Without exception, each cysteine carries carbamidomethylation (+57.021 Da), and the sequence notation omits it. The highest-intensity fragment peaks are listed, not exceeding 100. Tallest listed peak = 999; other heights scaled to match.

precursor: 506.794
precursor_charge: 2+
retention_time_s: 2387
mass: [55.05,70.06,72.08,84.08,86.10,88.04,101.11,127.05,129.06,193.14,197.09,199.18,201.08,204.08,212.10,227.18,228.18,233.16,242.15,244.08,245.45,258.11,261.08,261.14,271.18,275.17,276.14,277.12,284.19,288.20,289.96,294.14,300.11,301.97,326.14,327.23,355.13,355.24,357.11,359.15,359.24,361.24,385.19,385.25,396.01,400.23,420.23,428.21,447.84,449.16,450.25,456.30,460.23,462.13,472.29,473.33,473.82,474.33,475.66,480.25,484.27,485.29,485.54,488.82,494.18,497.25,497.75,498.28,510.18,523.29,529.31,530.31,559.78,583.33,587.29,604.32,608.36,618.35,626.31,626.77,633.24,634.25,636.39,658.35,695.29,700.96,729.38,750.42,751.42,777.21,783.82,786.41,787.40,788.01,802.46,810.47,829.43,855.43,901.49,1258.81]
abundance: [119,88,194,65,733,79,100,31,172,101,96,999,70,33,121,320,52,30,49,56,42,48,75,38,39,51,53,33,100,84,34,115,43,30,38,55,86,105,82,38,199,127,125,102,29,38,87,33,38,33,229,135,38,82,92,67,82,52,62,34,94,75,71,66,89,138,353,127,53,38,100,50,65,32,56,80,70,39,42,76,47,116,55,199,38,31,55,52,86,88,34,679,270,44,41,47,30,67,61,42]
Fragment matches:
| m/z | ion |
|---|---|
| 288.20 | y2 +IR |
| 385.25 | y3 +P |
| 472.29 | y4 +S |
| 529.31 | y5 +G |
| 658.35 | y6 +E |
| 729.38 | y7 +A |
| 786.41 | y8 +G |
| 450.25 | y9^2+ +L |
| 227.18 | b2 +LL |
| 284.19 | b3 +G |
| 355.24 | b4 +A |
| 484.27 | b5 +E |
| 271.18 | y2-NH3 |
| 385.19 | y8-NH3^2+ |
| 523.29 | b6-H2O |
| 199.18 | a2 |
| 498.28 | p-NH3^2+ |
| 242.15 | int(LGA) |
| 258.11 | int(GAE) |
| 70.06 | imm P |
| 86.10 | imm L/I |
Best match: LLGAEGSPIR, 0.99
Theoretical neutral mass: 1011.5713 Da | Cleavages seen: 8 of 9 | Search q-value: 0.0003 | From protein: Kynurenine formamidase (L484_027457, W9S644) | Residues: 287-296 | Order taken from the database: I9-R10

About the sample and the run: The analysed material came from Morus alba. Recorded for this sample: material: suspension culture cells; extract: total protein, phenol extraction, tryptic digest; time: 24 h. The protein sample was treated with trypsin for digestion. Fragmentation was carried out by CID, with 6550 iFunnel Q-TOF LC/MS as the instrument.